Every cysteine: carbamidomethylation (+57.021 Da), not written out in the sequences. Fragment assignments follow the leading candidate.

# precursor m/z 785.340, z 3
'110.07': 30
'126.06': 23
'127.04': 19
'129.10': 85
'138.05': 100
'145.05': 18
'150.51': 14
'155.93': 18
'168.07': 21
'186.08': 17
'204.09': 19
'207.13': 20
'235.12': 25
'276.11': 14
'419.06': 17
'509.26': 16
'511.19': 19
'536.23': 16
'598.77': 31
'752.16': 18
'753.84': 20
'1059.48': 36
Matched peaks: -
Proposed sequence: KWDDDDETVNRPM[Oxidation]IKCDSN
Posterior probability: 0.60
Lower-ranked matches: anything else, 0.40

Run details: Species listed for the study: Spodoptera frugiperda and Trichoplusia ni. Experimental condition: strain: Sf21; material: cells; extract: tryptic peptides, high pH reversed-phase prefractionated; method: MaxQuant Andromeda peak list, HCD FTMS. Proteins were subjected to digestion with trypsin. These are deconvoluted peaks, so an ion of higher charge, the precursor included, can appear at its 1+ m/z.